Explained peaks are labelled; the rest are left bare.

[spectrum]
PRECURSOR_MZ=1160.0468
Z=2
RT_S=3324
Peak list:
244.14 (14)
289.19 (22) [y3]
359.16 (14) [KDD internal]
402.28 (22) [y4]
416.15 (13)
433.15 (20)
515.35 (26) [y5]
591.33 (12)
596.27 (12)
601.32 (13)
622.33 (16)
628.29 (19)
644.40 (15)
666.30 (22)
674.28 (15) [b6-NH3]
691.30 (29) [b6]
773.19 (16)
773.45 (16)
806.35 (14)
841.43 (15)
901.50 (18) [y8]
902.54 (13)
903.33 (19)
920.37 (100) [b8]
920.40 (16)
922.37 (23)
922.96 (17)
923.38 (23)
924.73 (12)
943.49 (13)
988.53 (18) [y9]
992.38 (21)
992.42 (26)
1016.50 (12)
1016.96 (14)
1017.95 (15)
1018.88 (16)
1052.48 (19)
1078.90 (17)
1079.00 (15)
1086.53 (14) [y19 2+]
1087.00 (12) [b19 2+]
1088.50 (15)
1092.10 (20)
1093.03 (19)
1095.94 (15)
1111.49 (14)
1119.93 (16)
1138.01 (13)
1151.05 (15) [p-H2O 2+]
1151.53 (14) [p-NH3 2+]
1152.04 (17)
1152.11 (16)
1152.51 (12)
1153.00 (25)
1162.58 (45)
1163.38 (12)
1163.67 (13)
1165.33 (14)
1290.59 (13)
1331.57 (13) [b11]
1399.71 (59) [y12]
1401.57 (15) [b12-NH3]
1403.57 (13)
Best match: FKDDANNDPQWSEEQLIAAK
P(correct): 90%
PTMs: none
Monoisotopic mass: 2318.0815 Da
Protein: Bifunctional phosphoribosylaminoimidazole carboxylase/phosphoribosylaminoimidazole succinocarboxamide synthetase (PAICS, P22234)
Residues: 130-149
Species: Homo sapiens
Precursor neutral mass: 2318.079 Da
Specificity: one end was not made by the enzyme

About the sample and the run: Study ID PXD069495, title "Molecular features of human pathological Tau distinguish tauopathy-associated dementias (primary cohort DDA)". Organism of origin: Homo sapiens. The sample: material: cerebral cortex; clinical group: chronic traumatic encephalopathy; extract: sarkosyl-insoluble fraction. Protein digestion was performed with trypsin. Acquisition was done on timsTOF Pro.